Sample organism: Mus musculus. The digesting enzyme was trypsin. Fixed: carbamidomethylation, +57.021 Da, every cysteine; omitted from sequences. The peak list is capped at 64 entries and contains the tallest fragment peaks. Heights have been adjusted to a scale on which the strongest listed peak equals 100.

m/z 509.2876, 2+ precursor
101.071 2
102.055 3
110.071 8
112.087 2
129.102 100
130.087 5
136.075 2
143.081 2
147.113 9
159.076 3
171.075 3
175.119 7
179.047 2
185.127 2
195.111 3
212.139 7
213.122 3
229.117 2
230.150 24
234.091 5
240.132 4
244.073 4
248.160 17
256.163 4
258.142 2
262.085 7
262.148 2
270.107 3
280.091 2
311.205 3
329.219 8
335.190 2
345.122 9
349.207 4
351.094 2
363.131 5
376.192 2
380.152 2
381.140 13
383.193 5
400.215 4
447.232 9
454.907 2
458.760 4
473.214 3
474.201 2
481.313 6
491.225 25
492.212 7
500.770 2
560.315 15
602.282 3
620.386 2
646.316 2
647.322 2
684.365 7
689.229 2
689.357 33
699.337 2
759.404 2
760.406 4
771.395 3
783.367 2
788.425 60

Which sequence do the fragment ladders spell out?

The precursor's neutral mass is 1016.561 Da, given m/z 509.2876 and charge 2+.

y series, read from the C-terminus, beginning at water plus a proton (19.018):
y1 175.119: +156.101 = R
y2 262.148: +87.029 = S
y3 376.192: +114.044 = N
y4 447.232: +71.040 = A
y5 560.315: +113.083 = L/I
y6 689.357: +129.042 = E
y7 788.425: +99.068 = V
MH+ - last y ion: 229.14 = perhaps K + T (order unknown)

Beginning at a proton (1.007), read the b ions from the N-terminus:
b2 230.150: +229.143 = perhaps K + T (order unknown)
b3 329.219: +99.069 = V

Sequence with mass gaps: {229.143}VELANSR. L is written for L/I.

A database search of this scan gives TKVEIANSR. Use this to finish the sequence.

The gap of 229.143 is TK, calculated 229.143.
Peptide mass: 1016.561 Da (calculated).

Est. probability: 99%
Peak assignments: 788.425 (y7), 689.357 (y6), 230.150 (b2), 560.315 (y5), 447.232 (y4), 329.219 (b3), 212.139 (b2-H2O), 175.119 (y1), 458.760 (y8^2), 311.205 (b3-H2O), 771.395 (y7-NH3), 102.055 (immonium E), 213.122 (b2-NH3), 500.770 (prec-NH3^2), 262.148 (y2), 376.192 (y3), 112.087 (immonium R-NH3)